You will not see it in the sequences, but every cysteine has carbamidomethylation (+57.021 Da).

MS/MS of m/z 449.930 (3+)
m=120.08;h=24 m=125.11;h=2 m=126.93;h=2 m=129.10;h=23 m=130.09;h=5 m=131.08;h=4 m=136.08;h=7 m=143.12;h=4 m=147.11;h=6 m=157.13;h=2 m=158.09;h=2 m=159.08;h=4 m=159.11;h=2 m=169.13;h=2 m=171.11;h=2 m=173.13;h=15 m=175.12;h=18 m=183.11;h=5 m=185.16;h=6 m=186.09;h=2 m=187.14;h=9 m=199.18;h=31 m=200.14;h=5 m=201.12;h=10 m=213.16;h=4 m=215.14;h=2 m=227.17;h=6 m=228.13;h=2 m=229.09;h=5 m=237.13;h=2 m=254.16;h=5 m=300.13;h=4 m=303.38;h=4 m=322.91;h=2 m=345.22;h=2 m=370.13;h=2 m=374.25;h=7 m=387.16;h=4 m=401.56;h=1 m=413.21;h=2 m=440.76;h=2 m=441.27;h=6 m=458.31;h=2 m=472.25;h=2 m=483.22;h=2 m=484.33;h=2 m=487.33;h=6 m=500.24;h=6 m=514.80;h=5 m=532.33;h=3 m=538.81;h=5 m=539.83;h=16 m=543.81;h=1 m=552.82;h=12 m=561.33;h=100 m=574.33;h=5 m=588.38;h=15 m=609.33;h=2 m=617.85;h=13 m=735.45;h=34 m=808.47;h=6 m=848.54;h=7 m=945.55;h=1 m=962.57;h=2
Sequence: LSANNIFTIAKR
Posterior probability: 99%
Other possibilities: -
Modified residues: none | Elemental formula: C60H102N18O17 | Monoisotopic mass: 1346.7670 Da | Intensity explained: 38% | Protein's organism: Stylophora pistillata | Measured neutral mass: 1346.768 Da | Stretches of unproven order: A10-K11
Fragment ions: 175.12 y1, 374.25 y3, 487.33 y4, 588.38 y5, 735.45 y6, 848.54 y7, 962.57 y8, 538.81 y9^2, 574.33 y10^2, 617.85 y11^2, 201.12 b2, 500.24 b5, 158.09 y1-NH3, 945.55 y8-NH3, 609.33 y11-NH3^2, 183.11 b2-H2O, 483.22 b5-NH3, 173.13 a2, 472.25 a5, 300.13 int(ANN), 387.16 int(SANN), 413.21 int(ANNI), 120.08 imm. F

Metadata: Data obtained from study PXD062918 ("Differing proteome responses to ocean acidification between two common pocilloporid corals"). Organism of origin: Stylophora pistillata. Experimental condition: material: whole body tissue; treatment: seawater pCO2 ~940 ppm; time: 62 days; medium: seawater at 28 C; method: Q Exactive HF, label-free. Protease used: trypsin. Method used for fragmentation: HCD.